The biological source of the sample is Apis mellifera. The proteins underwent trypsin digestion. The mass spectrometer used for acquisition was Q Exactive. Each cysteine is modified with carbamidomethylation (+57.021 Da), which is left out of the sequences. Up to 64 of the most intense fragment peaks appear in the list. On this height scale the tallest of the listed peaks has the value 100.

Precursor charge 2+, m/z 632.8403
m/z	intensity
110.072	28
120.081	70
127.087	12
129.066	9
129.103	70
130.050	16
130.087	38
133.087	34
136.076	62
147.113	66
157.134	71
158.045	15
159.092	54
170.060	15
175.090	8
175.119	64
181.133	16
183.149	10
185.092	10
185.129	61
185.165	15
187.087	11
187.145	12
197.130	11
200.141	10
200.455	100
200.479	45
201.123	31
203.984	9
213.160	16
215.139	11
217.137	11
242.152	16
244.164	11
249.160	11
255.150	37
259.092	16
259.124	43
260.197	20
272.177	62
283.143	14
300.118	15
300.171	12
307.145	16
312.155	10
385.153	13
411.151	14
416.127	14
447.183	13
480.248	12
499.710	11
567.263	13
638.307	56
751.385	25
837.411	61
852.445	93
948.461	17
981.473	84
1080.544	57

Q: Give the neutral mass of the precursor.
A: Evaluating 2 × (m/z − 1.00728) gives 1263.666 Da.

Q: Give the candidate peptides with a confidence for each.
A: AIVETLANFMR (confidence 0.99)

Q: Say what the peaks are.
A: imm(F) = 120.081, a(2) = 157.134, y(1) = 175.119, b(2) = 185.129, y(4) = 567.263, y(5) = 638.307, y(6) = 751.385, y(7) = 852.445, y(8) = 981.473, y(9) = 1080.544

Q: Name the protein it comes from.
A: Carboxylic ester hydrolase (Jhe, Q76LA5), residues 280 to 290 (other genes whose proteins hold it: 1).

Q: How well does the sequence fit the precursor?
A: Calculated m/z: 632.8395; error: +1.2 ppm.

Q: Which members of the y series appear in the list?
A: y1, y4, y5, y6, y7, y8 and y9.